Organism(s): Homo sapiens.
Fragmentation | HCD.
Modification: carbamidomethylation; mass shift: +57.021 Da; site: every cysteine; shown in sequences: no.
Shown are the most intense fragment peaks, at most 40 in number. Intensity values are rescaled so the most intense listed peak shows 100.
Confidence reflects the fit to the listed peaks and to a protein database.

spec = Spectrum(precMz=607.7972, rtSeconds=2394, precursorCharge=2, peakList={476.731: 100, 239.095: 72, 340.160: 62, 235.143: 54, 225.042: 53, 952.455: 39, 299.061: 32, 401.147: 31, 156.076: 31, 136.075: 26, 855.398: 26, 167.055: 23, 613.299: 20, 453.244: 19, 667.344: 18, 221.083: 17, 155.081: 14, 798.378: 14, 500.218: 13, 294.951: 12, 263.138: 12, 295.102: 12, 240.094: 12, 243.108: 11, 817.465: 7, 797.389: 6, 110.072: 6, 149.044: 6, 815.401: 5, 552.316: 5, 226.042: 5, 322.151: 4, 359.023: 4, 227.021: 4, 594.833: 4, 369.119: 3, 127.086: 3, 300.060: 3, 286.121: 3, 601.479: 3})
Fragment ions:
* 156.076 = y1 +H
* 243.108 = y2 +S
* 340.160 = y3 +P
* 453.244 = y4 +L
* 552.316 = y5 +V
* 667.344 = y6 +D
* 798.378 = y7 +M
* 855.398 = y8 +G
* 952.455 = y9 +P
* 476.731 = y9^2+
* 263.138 = b2 +YV
* 322.151 = y3-H2O
* 235.143 = a2
* 127.086 = int(PG-CO)
* 155.081 = int(PG)
* 286.121 = int(PGM)
* 401.147 = int(PGMD)
* 500.218 = int(PGMDV)
* 613.299 = int(PGMDVL)
* 110.072 = immonium H
* 136.075 = immonium Y
Proposed sequence: YVPGMDVLPSH - 99%
Modifications: none; Formula: C55H83N13O16S; Theoretical neutral mass: 1213.5801 Da; Mass error: -0.2 ppm; Protein's organism: Homo sapiens; Residues the ladder does not order: Y1-V2